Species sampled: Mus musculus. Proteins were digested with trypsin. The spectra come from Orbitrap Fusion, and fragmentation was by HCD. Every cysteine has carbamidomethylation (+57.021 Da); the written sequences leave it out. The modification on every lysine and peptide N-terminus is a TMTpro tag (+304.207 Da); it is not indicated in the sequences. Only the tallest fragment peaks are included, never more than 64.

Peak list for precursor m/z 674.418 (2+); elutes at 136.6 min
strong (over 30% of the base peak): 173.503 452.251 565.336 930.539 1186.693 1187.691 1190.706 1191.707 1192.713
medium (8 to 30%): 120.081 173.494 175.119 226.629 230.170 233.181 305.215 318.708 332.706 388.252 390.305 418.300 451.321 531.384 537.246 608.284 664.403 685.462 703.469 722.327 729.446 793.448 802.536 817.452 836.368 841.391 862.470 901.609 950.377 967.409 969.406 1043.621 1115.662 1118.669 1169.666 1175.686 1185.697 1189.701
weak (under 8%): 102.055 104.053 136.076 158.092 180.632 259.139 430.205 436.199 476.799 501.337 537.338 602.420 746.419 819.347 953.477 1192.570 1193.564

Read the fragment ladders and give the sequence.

Precursor at m/z 674.418 and 2+, hence neutral mass 1346.821 Da.

y ladder as read from the C-terminus, with water plus a proton (19.018) as the base:
y1 175.119: +156.101 = R
y ion 746.419: +571.300 = a stretch of undetermined residues
y ion 817.452: +71.033 = A
y ion 930.539: +113.087 = L/I
Subtracting the last y ion from MH+: 417.29 = L/I with the terminal +304.21

Series: b; read from: N-terminus; start: a proton (1.007):
b1 418.300: +417.293 = L/I with the terminal +304.21
b2 531.384: +113.084 = L/I
b3 602.420: +71.036 = A
b4 703.469: +101.049 = T
b5 802.536: +99.067 = V
b6 901.609: +99.073 = V

Between the cleavages of b 901.609 and y 175.119, by the precursor mass: 272.11 = a stretch of undetermined residues

Sequence with mass gaps: LLATVV<272.11>R. Any L could be I.

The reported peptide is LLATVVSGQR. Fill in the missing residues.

272.11: SGQ, 272.112 by calculation
Its calculated mass is 1346.821 Da, and the precursor gives 1346.821.

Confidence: high, 99%
Identified fragments: {"y1": 175.12, "y7": 746.42, "y8": 817.45, "y9": 930.54, "b1": 418.30, "b2": 531.38, "b3": 602.42, "b4": 703.47, "b5": 802.54, "b6": 901.61, "y1-NH3": 158.09, "y4-NH3": 430.21, "b4-H2O": 685.46, "a1": 390.31, "cleaved tag": 305.22}
Looks chimeric with: M[Oxidation]IVECVMNNATCTR (3+, m/z 673.65): y3 436.20, y4 537.25, b2 565.34, y5 608.28, b3 664.40, y6 722.33, b4 793.45, y7 836.37, b5 953.48, y8 967.41